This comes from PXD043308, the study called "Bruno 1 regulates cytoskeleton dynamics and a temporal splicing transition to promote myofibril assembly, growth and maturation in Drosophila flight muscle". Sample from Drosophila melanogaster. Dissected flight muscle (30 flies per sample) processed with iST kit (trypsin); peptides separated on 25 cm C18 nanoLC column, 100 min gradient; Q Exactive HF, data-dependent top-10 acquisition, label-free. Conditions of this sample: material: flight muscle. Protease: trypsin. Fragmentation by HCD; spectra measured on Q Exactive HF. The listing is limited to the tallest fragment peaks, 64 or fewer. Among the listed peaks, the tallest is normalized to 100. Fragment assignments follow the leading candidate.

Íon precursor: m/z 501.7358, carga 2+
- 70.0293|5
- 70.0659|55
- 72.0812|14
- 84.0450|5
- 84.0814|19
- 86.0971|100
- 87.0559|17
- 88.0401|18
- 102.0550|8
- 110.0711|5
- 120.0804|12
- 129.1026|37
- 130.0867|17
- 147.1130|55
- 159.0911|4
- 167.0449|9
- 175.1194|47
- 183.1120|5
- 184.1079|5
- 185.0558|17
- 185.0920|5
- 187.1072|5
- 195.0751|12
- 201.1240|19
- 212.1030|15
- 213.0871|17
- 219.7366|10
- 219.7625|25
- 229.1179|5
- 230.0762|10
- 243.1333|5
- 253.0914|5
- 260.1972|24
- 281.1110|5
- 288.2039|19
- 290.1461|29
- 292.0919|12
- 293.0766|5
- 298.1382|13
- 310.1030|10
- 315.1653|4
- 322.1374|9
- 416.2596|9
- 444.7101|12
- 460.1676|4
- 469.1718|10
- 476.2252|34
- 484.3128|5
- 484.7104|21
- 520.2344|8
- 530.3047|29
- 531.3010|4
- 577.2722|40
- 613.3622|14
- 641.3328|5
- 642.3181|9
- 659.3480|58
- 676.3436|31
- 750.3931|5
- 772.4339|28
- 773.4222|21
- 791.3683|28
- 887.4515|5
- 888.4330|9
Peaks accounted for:
70.0659	Imm-P
72.0812	Imm-V
87.0559	a1
88.0401	Imm-D
159.0911	Imm-W
175.1194	y1
184.1079	a2
195.0751	b2-NH3
212.1030	b2
290.1461	y2
310.1030	b3-NH3
444.7101	y7++
476.2252	y3
577.2722	y4
676.3436	y5
791.3683	y6
Ranking: {"NPDVTWN[Deamidated]R": "99%"}
Calculated monoisotopic mass: 1001.4567 Da
Share of listed intensity explained: 34%
From protein: GEO09626p1 (ND-MLRQ, Q8SYJ2)
Residues: 40-47
Protein's organism: Drosophila melanogaster
Residues the ladder does not order: none